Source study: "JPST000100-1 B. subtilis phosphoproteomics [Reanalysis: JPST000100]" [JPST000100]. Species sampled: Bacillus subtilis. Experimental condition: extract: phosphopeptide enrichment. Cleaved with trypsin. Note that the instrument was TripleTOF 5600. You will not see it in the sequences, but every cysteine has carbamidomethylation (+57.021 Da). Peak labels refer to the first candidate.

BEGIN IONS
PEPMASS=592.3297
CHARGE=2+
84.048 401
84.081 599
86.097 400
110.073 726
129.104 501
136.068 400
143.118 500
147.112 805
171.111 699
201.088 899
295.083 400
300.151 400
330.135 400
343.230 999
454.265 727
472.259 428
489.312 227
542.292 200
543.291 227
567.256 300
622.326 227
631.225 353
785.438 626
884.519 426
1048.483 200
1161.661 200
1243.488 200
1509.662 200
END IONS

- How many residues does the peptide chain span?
  Residue count: 11.

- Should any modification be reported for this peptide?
  Negative.

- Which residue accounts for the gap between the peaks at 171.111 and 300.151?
  Gap of 129.040 observed, consistent with residue mass 129.043 for glutamate (E).

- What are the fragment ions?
  147.112 (y1), 343.230 (y3), 785.438 (y7), 884.519 (y8), 171.111 (b2), 300.151 (b3), 454.265 (y4-18), 143.118 (a2), 84.081 (immonium K-17), 86.097 (immonium L/I)

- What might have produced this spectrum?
  VAEVIEAEPVK
Reliability: high, 99%